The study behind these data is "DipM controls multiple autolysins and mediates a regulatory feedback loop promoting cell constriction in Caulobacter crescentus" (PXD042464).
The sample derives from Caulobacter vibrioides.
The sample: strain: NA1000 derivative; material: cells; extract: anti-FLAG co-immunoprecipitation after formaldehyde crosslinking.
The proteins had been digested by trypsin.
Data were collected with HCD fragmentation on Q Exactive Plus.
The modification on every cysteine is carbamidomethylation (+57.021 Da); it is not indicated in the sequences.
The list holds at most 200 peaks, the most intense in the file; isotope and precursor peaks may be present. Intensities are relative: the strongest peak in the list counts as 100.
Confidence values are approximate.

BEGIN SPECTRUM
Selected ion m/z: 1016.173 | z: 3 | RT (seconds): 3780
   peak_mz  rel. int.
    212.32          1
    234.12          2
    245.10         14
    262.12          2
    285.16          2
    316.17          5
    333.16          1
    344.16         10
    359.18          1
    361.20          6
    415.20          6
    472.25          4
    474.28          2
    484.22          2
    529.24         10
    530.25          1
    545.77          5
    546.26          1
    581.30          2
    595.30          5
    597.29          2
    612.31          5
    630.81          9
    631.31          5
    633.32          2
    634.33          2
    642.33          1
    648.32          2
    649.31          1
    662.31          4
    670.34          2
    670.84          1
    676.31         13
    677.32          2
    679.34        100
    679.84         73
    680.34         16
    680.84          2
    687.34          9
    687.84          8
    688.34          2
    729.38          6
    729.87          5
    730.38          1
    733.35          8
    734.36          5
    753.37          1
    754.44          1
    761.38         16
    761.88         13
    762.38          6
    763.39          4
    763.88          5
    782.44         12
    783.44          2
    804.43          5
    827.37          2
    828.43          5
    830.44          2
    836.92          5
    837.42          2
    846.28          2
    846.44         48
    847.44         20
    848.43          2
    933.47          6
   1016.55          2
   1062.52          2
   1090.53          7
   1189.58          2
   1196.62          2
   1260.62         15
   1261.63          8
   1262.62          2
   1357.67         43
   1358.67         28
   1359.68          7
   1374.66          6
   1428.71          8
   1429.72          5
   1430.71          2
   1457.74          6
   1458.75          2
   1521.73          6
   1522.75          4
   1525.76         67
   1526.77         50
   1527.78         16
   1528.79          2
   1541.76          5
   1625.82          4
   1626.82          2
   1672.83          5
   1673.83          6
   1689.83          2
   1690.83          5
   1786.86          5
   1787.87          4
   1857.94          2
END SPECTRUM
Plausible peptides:
- KGM[+15.9949]DTLALPM[+15.9949]VANFPAPPTEEASTAIWR	0.99
Calculated mass: 3045.4940 Da
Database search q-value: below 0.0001
Protein: Soluble lytic murein transglycosylase SdpA (sdpA, A0A0H3C7P1)
Location: 278-305
Observed mass: 3045.497 Da
Residues whose order the peaks leave open: K1-M3, D4-L6, P18-T19, A22-A25, W27-R28
Annotated peaks: 234.12 (internal-NF-CO); 245.10 (internal-PM[+15.9949]); 262.12 (internal-NF); 285.16 (internal-VAN); 316.17 (internal-FPA); 333.16 (b3); 344.16 (y2-NH3); 361.20 (y2); 415.20 (b8-NH3 2+); 472.25 (b9 2+); 474.28 (y3); 529.24 (internal-PM[+15.9949]VAN); 545.77 (b10 2+); 546.26 (b10 2+ 13C); 595.30 (b11 2+); 630.81 (b12 2+); 662.31 (b6); 670.34 (y12-H2O 2+); 670.84 (y12-H2O 2+ 13C); 676.31 (internal-PM[+15.9949]VANF); 677.32 (internal-PM[+15.9949]VANF 13C); 679.34 (y12 2+); 679.84 (y12 2+ 13C); 680.34 (y12 2+ 13C2); 733.35 (b7); 761.38 (b14 2+); 761.88 (b14 2+ 13C); 762.38 (b14 2+ 13C2); 763.39 (y14 2+); 782.44 (b8-CH4SO); 783.44 (b8-CH4SO 13C); 804.43 (y7); 828.43 (b8-H2O); 836.92 (y15 2+); 837.42 (y15 2+ 13C); 846.44 (b8); 847.44 (b8 13C); 933.47 (y8); 1062.52 (y9); 1090.53 (b10); 1189.58 (b11); 1196.62 (b12-CH4SO); 1260.62 (b12); 1261.63 (b12 13C); 1262.62 (b12 13C2); 1357.67 (y12); 1358.67 (y12 13C); 1359.68 (y12 13C2); 1374.66 (b13); 1428.71 (y13); 1429.72 (y13 13C); 1457.74 (b14-CH4SO); 1458.75 (b14-CH4SO 13C); 1521.73 (b14); 1525.76 (y14); 1526.77 (y14 13C); 1527.78 (y14 13C2); 1528.79 (y14 13C3); 1625.82 (b16-CH4SO); 1626.82 (b16-CH4SO 13C); 1672.83 (y15); 1673.83 (y15 13C); 1689.83 (b16); 1786.86 (b17); 1787.87 (b17 13C); 1857.94 (y17)